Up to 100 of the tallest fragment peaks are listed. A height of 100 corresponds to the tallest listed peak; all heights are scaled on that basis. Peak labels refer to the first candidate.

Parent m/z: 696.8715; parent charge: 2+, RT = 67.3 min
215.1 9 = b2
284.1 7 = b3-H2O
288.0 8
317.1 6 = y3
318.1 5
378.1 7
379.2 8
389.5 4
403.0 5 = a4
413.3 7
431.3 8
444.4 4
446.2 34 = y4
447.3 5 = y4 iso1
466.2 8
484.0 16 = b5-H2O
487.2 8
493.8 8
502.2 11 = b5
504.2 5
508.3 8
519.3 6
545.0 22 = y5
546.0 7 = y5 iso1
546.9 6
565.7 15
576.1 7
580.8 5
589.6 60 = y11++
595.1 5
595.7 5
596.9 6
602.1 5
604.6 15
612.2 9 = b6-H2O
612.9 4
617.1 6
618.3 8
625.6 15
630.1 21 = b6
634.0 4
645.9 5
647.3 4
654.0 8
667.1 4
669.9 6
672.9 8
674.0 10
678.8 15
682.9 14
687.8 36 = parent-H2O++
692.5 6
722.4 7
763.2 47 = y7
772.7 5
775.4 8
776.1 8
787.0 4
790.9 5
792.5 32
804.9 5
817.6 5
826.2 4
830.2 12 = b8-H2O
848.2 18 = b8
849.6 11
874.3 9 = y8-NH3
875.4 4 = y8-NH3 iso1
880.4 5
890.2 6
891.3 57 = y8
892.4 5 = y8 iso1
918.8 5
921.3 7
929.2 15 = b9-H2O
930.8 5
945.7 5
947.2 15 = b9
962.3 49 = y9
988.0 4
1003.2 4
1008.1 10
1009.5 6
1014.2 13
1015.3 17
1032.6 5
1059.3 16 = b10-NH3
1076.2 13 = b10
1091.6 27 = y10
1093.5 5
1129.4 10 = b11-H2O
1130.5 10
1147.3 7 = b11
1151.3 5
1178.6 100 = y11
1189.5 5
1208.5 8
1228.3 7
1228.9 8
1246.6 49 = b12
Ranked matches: {"TLSEAQAFVEAVK": 0.99}
Modified residues: none
Explained intensity: 58%
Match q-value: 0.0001
Order taken from the database: T1-L2, A7-F8

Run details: The proteins underwent trypsin digestion. Instrument = Orbitrap Fusion Lumos; fragmentation = CID. MS2 resolution: low (0.5 m/z tolerance).